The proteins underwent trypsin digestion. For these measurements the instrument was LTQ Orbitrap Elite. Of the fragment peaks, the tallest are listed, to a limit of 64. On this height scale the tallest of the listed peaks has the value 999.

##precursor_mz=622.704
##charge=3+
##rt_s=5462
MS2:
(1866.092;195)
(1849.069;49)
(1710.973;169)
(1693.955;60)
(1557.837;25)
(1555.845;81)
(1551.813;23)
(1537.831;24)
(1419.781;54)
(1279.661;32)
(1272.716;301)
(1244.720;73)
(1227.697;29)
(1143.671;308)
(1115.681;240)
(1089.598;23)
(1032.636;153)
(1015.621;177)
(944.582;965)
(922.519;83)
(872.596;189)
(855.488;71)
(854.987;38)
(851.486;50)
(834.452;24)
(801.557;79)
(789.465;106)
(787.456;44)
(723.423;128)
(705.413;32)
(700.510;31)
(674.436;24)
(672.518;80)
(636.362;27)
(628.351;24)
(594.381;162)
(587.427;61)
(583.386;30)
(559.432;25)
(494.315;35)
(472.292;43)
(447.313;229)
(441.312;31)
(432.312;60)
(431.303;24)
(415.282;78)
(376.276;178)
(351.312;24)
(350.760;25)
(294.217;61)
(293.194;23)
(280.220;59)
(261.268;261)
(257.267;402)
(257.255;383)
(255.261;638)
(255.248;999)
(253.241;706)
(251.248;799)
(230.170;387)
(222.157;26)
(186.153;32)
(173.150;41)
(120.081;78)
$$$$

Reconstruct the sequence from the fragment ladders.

The precursor sits at m/z 622.704 with charge 3+, so the neutral mass is 1865.090 Da.

y-ion ladder, read starting at the C-terminus, from H2O plus a proton (19.018):
y1 376.276: +357.258 = K(+229.16)
y2 447.313: +71.037 = A
y3 594.381: +147.068 = F
y4 723.423: +129.042 = E
y5 851.486: +128.063 = Q
y6 922.519: +71.033 = A
y ion 1279.661: +357.142 = a gap, not read here
The last y ion falls 586.44 short of MH+, which corresponds to K(+229.16) with the terminal +229.16

b series, reading in from the N-terminus, initial value a proton (1.007):
b1 587.427: +586.420 = K(+229.16) with the terminal +229.16
b2 700.510: +113.083 = L/I
b4 944.582: +244.072 = a gap (could be D + E, or M(+15.99) + P, in either order)
b5 1015.621: +71.039 = A
b6 1143.671: +128.050 = Q
b7 1272.716: +129.045 = E
b8 1419.781: +147.065 = F
Difference between MH+ less water and the last b ion: 428.31 = a gap (could be A + K(+229.16), in either order)

Putting the steps together: (+229.16)-K(+229.16)L{244.072}AQEFAK(+229.16). This is not a full sequence. Any L could be I.

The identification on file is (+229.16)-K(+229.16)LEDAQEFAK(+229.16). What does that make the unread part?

- ED: calculated 244.070, observed 244.072
Whole peptide: calculated 1865.087 Da, measured 1865.090.

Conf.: secure, 99%
Fragment matches:
376.276  y1
447.313  y2
594.381  y3
723.423  y4
851.486  y5
922.519  y6
1279.661  y9
587.427  b1
294.217  b1++
700.510  b2
350.760  b2++
415.282  b3++
944.582  b4
1015.621  b5
1143.671  b6
1272.716  b7
1419.781  b8
705.413  y4-H2O
834.452  y5-NH3
628.351  b7-NH3++
559.432  a1
672.518  a2
801.557  a3
1115.681  a6
1244.720  a7
1866.092  precursor
120.081  imm. F
230.170  whole tag